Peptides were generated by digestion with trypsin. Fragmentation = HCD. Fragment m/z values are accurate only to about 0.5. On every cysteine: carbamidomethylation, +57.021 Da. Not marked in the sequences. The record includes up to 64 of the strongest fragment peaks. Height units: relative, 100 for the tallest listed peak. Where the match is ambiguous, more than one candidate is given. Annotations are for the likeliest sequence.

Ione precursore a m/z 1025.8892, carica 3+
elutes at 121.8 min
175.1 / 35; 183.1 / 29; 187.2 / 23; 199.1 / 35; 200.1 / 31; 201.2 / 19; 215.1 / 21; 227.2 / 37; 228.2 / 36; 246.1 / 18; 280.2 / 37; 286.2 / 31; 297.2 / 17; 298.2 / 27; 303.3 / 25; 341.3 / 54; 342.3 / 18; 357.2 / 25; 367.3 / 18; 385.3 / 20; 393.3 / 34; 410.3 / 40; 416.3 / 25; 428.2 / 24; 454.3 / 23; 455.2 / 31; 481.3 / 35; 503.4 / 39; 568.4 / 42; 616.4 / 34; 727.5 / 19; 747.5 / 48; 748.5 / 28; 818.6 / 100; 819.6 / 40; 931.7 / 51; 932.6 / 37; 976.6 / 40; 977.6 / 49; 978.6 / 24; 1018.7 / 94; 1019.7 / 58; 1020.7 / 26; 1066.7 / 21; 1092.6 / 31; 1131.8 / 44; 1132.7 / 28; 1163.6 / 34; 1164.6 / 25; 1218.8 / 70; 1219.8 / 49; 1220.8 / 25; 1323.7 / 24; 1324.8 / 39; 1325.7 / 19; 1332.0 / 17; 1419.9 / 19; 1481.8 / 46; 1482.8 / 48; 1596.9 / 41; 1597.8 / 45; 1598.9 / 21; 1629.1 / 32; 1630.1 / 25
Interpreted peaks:
| m/z | ion |
|---|---|
| 175.1 | y1 |
| 246.1 | y2 |
| 303.3 | y3 |
| 416.3 | y4 |
| 503.4 | y5 |
| 616.4 | y6 |
| 747.5 | y7 |
| 818.6 | y8 |
| 931.7 | y9 |
| 1018.7 | y10 |
| 1131.8 | y11 |
| 1218.8 | y12 |
| 1332.0 | y13 |
| 1629.1 | y16 |
| 1324.8 | y25(2+) |
| 286.2 | b3 |
| 357.2 | b4 |
| 428.2 | b5 |
| 1066.7 | b11 |
| 187.2 | a2 |
| 748.5 | y7+i |
| 819.6 | y8+i |
| 932.6 | y9+i |
| 1019.7 | y10+i |
| 1132.7 | y11+i |
| 1219.8 | y12+i |
| 1630.1 | y16+i |
Peptide call: TLAAAAPDQNIFFSPLSISLSLAMLSLGAR [0.99]
Formula: C139H227N35O41S; Share of listed intensity explained: 48%; Bonds covered: 18 of 29; Precursor neutral mass: 3074.646 Da; Residues whose order the peaks leave open: T1-A3, A6-I11, F12-S14, P15-S17